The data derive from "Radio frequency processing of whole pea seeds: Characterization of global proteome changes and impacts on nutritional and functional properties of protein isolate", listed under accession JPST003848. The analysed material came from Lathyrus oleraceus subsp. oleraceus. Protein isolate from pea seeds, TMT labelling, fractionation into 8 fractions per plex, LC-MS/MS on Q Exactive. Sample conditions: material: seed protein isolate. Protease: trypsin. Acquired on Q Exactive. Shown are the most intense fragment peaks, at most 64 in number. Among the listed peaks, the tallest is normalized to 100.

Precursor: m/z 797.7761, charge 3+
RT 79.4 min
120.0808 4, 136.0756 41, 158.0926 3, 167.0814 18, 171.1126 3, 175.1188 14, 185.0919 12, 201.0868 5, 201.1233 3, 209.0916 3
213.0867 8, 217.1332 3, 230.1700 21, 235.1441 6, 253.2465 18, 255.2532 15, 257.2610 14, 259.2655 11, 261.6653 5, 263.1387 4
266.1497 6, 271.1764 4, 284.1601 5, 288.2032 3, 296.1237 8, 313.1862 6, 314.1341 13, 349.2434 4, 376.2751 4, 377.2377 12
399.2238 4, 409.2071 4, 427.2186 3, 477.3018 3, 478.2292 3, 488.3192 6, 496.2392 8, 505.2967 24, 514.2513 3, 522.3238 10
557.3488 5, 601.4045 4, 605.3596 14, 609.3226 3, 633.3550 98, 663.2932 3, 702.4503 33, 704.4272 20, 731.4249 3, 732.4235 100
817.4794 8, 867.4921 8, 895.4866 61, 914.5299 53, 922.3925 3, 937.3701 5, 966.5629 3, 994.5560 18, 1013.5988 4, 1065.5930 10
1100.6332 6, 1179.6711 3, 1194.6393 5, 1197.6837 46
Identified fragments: [(732.4235, "b(4)"), (633.3550, "b(3)"), (895.4866, "b(5)"), (914.5299, "y(8)"), (1197.6837, "y(11)"), (136.0756, "immonium Y"), (702.4503, "y(6)"), (505.2967, "b(2)"), (230.1700, "intact tag"), (704.4272, "a(4)"), (994.5560, "b(6)"), (167.0814, "internal PS-H2O"), (175.1188, "y(1)"), (605.3596, "a(3)"), (314.1341, "internal EPS"), (185.0919, "internal PS"), (377.2377, "b(1)"), (1065.5930, "b(7)"), (213.0867, "internal PD"), (296.1237, "internal EPS-H2O"), (867.4921, "a(5)"), (817.4794, "y(7)"), (496.2392, "internal PSVPD"), (1100.6332, "y(10)"), (235.1441, "internal VY-CO"), (488.3192, "y(4)"), (266.1497, "internal PSV-H2O"), (1194.6393, "b(8)"), (284.1601, "internal PSV"), (201.0868, "internal AE"), (601.4045, "y(5)"), (271.1764, "y(2)-NH3"), (120.0808, "immonium F"), (1013.5988, "y(9)"), (263.1387, "internal VY"), (349.2434, "a(1)"), (171.1126, "internal VA"), (477.3018, "a(2)"), (158.0926, "y(1)-NH3"), (966.5629, "a(6)"), (427.2186, "internal PDTI"), (514.2513, "internal PDTIS"), (288.2032, "y(2)"), (1179.6711, "y(11)-H2O"), (201.1233, "internal IS")]
Putative IDs:
* [+229.1629]-FQQVYVAEPSVPDTISILR: 99%
Modifications: a TMT 6/10/11-plex tag on the N-terminus
Bonds covered: 17 of 18
Precursor neutral mass: 2390.306 Da